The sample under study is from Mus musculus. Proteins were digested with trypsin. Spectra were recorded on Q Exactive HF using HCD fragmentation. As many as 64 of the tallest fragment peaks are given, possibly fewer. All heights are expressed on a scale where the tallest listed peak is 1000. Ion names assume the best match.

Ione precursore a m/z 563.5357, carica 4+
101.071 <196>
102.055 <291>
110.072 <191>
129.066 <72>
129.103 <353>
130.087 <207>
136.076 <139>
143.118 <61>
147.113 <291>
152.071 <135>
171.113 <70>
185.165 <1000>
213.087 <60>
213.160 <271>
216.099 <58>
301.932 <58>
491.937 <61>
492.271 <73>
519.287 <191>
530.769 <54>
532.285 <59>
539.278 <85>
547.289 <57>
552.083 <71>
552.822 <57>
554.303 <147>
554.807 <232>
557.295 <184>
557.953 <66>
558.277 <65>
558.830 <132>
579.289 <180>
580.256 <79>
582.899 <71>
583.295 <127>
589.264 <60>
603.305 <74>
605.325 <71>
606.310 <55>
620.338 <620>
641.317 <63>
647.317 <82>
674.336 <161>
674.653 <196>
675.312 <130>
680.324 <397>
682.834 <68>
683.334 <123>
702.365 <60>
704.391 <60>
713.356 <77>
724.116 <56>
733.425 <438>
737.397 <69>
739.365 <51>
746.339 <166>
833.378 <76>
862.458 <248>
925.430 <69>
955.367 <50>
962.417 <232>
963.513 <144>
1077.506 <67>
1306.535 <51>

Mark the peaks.
| m/z | ion |
|---|---|
| 147.113 | y1 |
| 519.287 | y4 |
| 620.338 | y5 |
| 733.425 | y6 |
| 862.458 | y7 |
| 963.513 | y8 |
| 539.278 | y9++ |
| 647.317 | y11++ |
| 682.834 | y12++ |
| 680.324 | y18+++ |
| 713.356 | y19+++ |
| 213.160 | b2 |
| 129.103 | y1-H2O |
| 130.087 | y1-NH3 |
| 603.305 | y5-NH3 |
| 530.769 | y9-NH3++ |
| 674.336 | y12-NH3++ |
| 185.165 | a2 |
| 216.099 | int(NT) |
| 102.055 | immonium E |

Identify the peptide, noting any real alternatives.
LVSERNSTASENTEITSERK - near certain

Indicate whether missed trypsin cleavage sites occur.
No cut occurred after R5 and R19, so the count is 2.

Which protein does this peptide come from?
Remodeling and spacing factor 1 (Rsf1, E9PWW9), residues 713 to 732.